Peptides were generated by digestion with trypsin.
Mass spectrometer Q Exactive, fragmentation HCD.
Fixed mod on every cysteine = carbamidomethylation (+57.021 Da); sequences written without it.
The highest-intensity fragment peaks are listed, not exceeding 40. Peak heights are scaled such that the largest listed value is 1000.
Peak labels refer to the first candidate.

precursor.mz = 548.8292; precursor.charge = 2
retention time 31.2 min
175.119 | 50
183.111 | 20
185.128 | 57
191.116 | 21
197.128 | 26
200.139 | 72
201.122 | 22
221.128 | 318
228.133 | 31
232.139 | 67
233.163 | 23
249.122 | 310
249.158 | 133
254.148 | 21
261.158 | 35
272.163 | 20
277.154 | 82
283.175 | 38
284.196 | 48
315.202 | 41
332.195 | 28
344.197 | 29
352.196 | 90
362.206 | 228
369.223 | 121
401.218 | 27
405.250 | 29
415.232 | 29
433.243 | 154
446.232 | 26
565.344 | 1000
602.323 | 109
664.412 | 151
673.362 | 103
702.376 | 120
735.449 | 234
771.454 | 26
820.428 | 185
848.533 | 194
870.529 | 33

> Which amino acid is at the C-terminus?
The residue is arginine (R).

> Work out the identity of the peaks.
[(175.119, "y1"), (185.128, "int(LA)"), (197.128, "int(VP)"), (221.128, "a2"), (233.163, "int(FL-CO)"), (249.122, "b2"), (261.158, "int(FL)"), (283.175, "y5++"), (284.196, "int(LAV)"), (332.195, "int(FLA)"), (344.197, "b3-H2O"), (352.196, "y3-NH3"), (362.206, "b3"), (369.223, "y3"), (405.250, "a4"), (415.232, "b4-H2O"), (433.243, "b4"), (565.344, "y5"), (664.412, "y6"), (735.449, "y7"), (848.533, "y8")]

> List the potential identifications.
TFLAVPVPPR, firm, 99%

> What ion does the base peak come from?
You are looking at y5 at m/z 565.344, which corresponds to the last 5 residues (PVPPR), charge 1+.

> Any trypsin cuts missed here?
Zero missed sites.

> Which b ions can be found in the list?
b2, b3 and b4.

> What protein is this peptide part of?
Small ribosomal subunit protein uS17c (LOC107815349, A0A1S4C661, Nicotiana tabacum), residues 125 to 134.